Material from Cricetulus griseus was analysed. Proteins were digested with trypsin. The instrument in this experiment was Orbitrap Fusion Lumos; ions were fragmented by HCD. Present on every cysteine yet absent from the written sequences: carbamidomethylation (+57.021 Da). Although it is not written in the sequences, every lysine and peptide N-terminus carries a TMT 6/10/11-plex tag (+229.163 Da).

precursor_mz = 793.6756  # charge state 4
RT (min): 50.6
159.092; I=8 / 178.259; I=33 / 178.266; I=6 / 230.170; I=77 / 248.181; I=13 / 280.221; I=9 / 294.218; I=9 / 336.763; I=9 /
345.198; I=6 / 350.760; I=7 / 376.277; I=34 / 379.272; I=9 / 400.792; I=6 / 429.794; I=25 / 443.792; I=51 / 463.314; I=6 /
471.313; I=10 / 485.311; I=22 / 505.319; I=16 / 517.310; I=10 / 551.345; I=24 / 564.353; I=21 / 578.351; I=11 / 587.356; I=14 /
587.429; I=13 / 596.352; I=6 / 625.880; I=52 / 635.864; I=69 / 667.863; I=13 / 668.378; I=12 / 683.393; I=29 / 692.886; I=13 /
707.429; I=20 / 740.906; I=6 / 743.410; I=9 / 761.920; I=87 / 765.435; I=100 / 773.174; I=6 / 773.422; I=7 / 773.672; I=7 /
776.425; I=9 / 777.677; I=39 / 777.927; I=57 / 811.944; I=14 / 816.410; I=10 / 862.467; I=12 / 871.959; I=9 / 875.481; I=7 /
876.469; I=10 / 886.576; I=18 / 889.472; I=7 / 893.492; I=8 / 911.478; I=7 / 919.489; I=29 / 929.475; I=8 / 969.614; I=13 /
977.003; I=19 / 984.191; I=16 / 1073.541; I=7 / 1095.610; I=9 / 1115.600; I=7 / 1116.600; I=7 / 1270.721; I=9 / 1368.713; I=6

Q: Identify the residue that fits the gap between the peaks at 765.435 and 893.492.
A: The spacing of 128.057 matches glutamine (Q), whose residue mass is 128.059.

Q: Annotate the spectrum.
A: 376.277 [y_1 +K], 505.319 [y_2 +E], 668.378 [y_3 +Y], 765.435 [y_4 +P], 893.492 [y_5 +Q], 625.880 [y_6²⁺ +K], 683.393 [y_7²⁺ +D], 740.906 [y_8²⁺ +D], 776.425 [y_9²⁺ +A], 811.944 [y_10²⁺ +A], 862.467 [y_11²⁺ +T], 919.489 [y_12²⁺ +N], 977.003 [y_13²⁺ +N(+0.98)], 587.429 [b_1 +K], 294.218 [b_1²⁺], 350.760 [b_2²⁺ +L], 379.272 [b_3²⁺ +G], 886.576 [b_4 +E], 443.792 [b_4²⁺], 517.310 [b_5²⁺ +M(+15.99)], 667.863 [b_7²⁺ +WN(+0.98)], 875.481 [y_5-H2O], 876.469 [y_5-NH3], 969.614 [b_5-CH4SO], 1270.721 [b_7-CH4SO], 777.677 [precursor-CH4SO⁴⁺], 159.092 [immonium W], 230.170 [intact tag], 777.927 [precursor-CH4SO⁴⁺+i]

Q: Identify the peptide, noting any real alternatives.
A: KLGEM(+15.99)WN(+0.98)NTAADDKQPYEK 98%